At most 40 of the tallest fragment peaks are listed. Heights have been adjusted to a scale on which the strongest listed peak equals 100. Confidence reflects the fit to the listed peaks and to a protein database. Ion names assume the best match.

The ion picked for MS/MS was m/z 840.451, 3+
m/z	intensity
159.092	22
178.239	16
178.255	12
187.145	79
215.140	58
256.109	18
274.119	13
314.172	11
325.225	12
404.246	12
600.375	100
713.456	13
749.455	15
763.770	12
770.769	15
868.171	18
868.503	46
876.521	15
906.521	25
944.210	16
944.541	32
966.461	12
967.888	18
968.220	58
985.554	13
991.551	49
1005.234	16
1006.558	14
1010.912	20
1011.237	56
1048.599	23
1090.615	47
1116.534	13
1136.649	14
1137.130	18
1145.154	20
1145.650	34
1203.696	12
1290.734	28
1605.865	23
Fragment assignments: 404.246 (y3+); 600.375 (y5+); 713.456 (y6+); 876.521 (y7+); 991.551 (y8+); 1090.615 (y9+); 1203.696 (y10+); 1290.734 (y11+); 1605.865 (y14+); 274.119 (b2+); 1116.534 (b10+); 256.109 (b2-H2O+); 325.225 (internal-PVK); 159.092 (W immonium)
Best hit: WSLQSVNVSDISLVDYIPVKEK
Assignment confidence: 99%
Could also be: none close
Formula: C115H183N27O36; Protein match: Small ribosomal subunit protein uS7 (rps-5, P49041); Position in protein: 29-50; Stretches of unproven order: W1-S2, L3-V8, S9-D10, P18-V19, K20-K22

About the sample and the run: The biological source of the sample is Caenorhabditis elegans. The proteins had been digested by trypsin. Recorded with HCD fragmentation (instrument: Orbitrap Fusion Lumos).